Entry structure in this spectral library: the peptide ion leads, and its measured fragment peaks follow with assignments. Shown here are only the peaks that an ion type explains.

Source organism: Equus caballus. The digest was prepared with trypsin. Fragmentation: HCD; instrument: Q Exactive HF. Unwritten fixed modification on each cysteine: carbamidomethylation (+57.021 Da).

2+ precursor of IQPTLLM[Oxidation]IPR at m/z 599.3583
86.097 , 100 "imm(L/I)";
225.124 , 11 "b2-NH3";
242.151 , 21 "b2";
272.173 , 6 "y2";
478.785 , 19 "y8++";
532.292 , 5 "y4";
533.809 , 4 "y9-H2O++";
645.378 , 8 "y5";
758.463 , 9 "y6";
859.511 , 9 "y7";
892.565 , 44 "y8-CH4SO";
956.563 , 48 "y8"
Match probability: 99%

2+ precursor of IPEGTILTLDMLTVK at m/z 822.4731
129.103 , 36 "y1-H2O";
130.087 , 21 "y1-NH3";
147.114 , 42 "y1";
183.150 , 39 "a2";
199.109 , 26 "internal PE-CO";
211.145 , 37 "b2";
227.104 , 52 "internal PE";
246.183 , 19 "y2";
284.124 , 27 "internal PEG";
347.231 , 21 "y3";
385.173 , 27 "internal PEGT";
480.248 , 28 "b5-H2O";
498.259 , 34 "b5";
591.361 , 19 "y5";
611.344 , 30 "b6";
706.381 , 21 "y6";
756.926 , 28 "y14-H2O++";
765.930 , 100 "y14++";
920.518 , 58 "y8";
1033.601 , 76 "y9";
1146.690 , 32 "y10";
1304.756 , 46 "y12";
1433.795 , 34 "y13"
Match probability: 99%

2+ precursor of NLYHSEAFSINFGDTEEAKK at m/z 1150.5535
200.140 , 50 "a2";
228.135 , 43 "b2";
275.209 , 29 "y2";
301.131 , 24 "internal YH";
346.246 , 29 "y3";
391.199 , 35 "b3";
475.290 , 24 "y4";
500.264 , 24 "a4";
528.259 , 66 "b4";
615.291 , 38 "b5";
705.380 , 56 "y6";
726.323 , 25 "b6-H2O";
744.334 , 44 "b6";
815.371 , 66 "b7";
877.427 , 38 "y8";
946.446 , 19 "y17-H2O++";
955.455 , 72 "y17++";
962.440 , 52 "b8";
1024.499 , 31 "y9";
1031.463 , 21 "b9-H2O";
1036.986 , 39 "y18++";
1049.474 , 27 "b9";
1138.542 , 76 "y10";
1142.046 , 100 "precursor-NH3++";
1144.546 , 36 "b10-H2O";
1162.549 , 19 "b10";
1251.628 , 27 "y11";
1276.607 , 27 "b11";
1338.659 , 77 "y12";
1423.667 , 24 "b12";
1485.729 , 60 "y13";
1556.768 , 51 "y14";
1595.733 , 22 "b14";
1685.812 , 43 "y15";
1772.851 , 100 "y16";
1909.910 , 40 "y17"
Match probability: 99%

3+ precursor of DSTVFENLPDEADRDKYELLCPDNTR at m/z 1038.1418
228.135 , 17 "internal NL";
286.105 , 43 "b3-H2O";
304.114 , 15 "b3";
385.174 , 23 "b4-H2O";
390.210 , 13 "y3";
403.183 , 12 "b4";
602.291 , 13 "y5";
762.319 , 14 "y6";
840.411 , 13 "y13++";
875.407 , 14 "y7";
997.970 , 19 "y16++";
998.457 , 16 "b17++";
1104.012 , 100 "y18++";
1160.556 , 28 "y19++";
1217.578 , 39 "y20++";
1282.102 , 44 "y21++";
1355.628 , 84 "y22++";
1405.163 , 11 "y23++"
Match probability: 90%